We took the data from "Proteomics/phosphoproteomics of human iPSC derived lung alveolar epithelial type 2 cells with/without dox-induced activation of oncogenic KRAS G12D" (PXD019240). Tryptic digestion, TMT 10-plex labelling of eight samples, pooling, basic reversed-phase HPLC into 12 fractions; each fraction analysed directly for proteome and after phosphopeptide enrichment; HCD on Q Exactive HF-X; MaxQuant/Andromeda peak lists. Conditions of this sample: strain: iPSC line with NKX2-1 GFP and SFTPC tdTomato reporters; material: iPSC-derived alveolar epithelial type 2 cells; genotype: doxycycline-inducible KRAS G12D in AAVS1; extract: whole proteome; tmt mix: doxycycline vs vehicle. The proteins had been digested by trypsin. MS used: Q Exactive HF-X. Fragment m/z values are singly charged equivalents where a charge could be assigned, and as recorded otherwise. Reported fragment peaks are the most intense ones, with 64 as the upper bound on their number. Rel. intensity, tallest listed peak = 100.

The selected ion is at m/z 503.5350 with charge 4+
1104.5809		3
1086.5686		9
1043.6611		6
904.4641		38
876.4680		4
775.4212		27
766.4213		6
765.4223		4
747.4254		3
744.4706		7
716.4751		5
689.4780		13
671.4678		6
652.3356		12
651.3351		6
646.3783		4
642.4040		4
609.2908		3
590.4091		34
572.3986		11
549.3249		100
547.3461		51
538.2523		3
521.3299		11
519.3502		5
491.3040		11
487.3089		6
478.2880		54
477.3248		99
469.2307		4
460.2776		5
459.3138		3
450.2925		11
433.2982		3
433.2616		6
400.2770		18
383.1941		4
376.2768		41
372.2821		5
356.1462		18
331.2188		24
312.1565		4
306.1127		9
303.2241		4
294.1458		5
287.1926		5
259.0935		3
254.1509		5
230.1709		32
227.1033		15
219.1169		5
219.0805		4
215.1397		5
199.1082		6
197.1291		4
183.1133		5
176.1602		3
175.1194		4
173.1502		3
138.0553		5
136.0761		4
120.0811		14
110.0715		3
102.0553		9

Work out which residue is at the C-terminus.
K, that is, lysine.

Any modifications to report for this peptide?
Reportable modification: yes; a TMT 6/10/11-plex tag on the N-terminus, oxidation on M10 and a TMT 6/10/11-plex tag on K14.

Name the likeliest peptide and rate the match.
[+229.1629]-TFAPEEISAM[+15.9949]VLTK[+229.1629] (prob. 99%)

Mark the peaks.
376.2768: y1, 477.3248: y2, 590.4091: y3, 689.4780: y4, 331.2188: b1, 478.2880: b2, 549.3249: b3, 646.3783: b4, 775.4212: b5, 904.4641: b6, 1104.5809: b8, 459.3138: y2-H2O, 572.3986: y3-H2O, 287.1926: y3-NH3^2, 671.4678: y4-H2O, 460.2776: b2-H2O, 1086.5686: b8-H2O, 303.2241: a1, 450.2925: a2, 521.3299: a3, 747.4254: a5, 876.4680: a6, 197.1291: int LT-H2O, 199.1082: int PE-CO, 215.1397: int LT, 219.0805: int AM[+15.9949], 227.1033: int PE, 259.0935: int EE, 306.1127: int SAM[+15.9949], 356.1462: int PEE, 469.2307: int PEEI, 102.0553: immonium E, 120.0811: immonium F, 230.1709: cleaved tag

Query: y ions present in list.
y1, y2, y3 and y4.

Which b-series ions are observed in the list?
b1, b2, b3, b4, b5, b6 and b8.